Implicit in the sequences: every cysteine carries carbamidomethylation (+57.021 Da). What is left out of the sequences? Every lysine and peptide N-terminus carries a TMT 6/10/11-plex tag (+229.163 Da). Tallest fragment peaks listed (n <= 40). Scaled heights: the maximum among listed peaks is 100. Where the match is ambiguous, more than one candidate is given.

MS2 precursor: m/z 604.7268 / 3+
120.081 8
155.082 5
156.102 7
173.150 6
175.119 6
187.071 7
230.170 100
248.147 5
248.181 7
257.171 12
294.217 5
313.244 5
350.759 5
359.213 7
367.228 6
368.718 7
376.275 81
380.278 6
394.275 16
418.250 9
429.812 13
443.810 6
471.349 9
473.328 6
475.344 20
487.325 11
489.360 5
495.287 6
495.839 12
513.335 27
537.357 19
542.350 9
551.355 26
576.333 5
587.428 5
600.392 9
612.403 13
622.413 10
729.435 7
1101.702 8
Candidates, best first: {"KLSVSQVVHK": "99%"}
Formula: C74[13C]12H149N18[15N]3O20
Theoretical neutral mass: 1811.1601 Da
Precursor mass error: -0.9 ppm
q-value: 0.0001
Protein: Serine protease inhibitor A3K (Serpina3k, P07759)
Taxon: Mus musculus
Neutral mass: 1811.159 Da
Order taken from the database: none
Peak annotations: 230.170 -> tag ion, 376.275 -> y1, 513.335 -> y2, 551.355 -> b6²⁺, 394.275 -> b3²⁺, 612.403 -> y3, 257.171 -> y2²⁺, 487.325 -> b5²⁺, 542.350 -> b6-H2O²⁺, 1101.702 -> b6, 443.810 -> b4²⁺, 587.428 -> b1, 294.217 -> b1²⁺, 350.759 -> b2²⁺

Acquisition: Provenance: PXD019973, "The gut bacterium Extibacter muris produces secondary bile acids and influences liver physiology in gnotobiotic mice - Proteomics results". Source species: Mus musculus. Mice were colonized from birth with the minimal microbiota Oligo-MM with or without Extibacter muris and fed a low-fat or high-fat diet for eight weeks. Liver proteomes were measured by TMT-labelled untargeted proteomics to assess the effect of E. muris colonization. Sample conditions: material: liver. Digest: trypsin. For these measurements the instrument was Q Exactive HF.